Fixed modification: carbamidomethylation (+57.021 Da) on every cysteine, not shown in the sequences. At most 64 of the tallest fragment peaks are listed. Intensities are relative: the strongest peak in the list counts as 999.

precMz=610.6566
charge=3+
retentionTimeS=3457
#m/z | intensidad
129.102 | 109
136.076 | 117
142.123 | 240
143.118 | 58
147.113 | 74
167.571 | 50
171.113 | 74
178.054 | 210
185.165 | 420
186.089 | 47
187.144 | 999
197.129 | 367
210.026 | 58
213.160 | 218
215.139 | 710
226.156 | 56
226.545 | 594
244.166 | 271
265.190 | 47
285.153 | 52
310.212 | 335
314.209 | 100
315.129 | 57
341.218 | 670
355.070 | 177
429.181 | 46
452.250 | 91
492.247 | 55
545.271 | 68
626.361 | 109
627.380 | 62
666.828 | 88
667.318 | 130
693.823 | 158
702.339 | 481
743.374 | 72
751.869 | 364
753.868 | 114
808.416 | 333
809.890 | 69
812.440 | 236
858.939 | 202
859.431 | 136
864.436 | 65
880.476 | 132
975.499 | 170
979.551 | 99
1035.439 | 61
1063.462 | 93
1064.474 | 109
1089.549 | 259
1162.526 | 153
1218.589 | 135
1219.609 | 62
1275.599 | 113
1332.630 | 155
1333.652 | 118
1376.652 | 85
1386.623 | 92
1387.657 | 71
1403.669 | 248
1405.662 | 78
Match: ITLVANENYWREPPK
How sure: 0.99
Alternative assignments: none in contention
Formula: C84H128N22O24; Calculated mass: 1828.9472 Da; Mass error: +0.4 ppm; Intensity explained: 68%; Bonds covered: 13 of 14
Fragment assignments: 147.11 -> y1 +K; 244.17 -> y2 +P; 341.22 -> y3 +P; 171.11 -> y3++; 626.36 -> y5 +RE; 812.44 -> y6 +W; 975.50 -> y7 +Y; 1089.55 -> y8 +N; 1218.59 -> y9 +E; 1332.63 -> y10 +N; 1403.67 -> y11 +A; 702.34 -> y11++; 751.87 -> y12++ +V; 808.42 -> y13++ +L; 858.94 -> y14++ +T; 215.14 -> b2 +IT; 129.10 -> y1-H2O; 226.16 -> y2-H2O; 452.25 -> y4-H2O; 693.82 -> y11-NH3++; 197.13 -> b2-H2O; 310.21 -> b3-H2O; 187.14 -> a2; 185.17 -> internal LV-CO; 186.09 -> internal AN; 213.16 -> internal LV; 285.15 -> internal VAN; 314.21 -> internal TLV; 315.13 -> internal ANE; 136.08 -> imm. Y

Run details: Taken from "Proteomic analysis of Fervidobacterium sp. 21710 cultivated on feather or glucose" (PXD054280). Enzyme used for proteolysis: trypsin. Instrument = Orbitrap Exploris 480.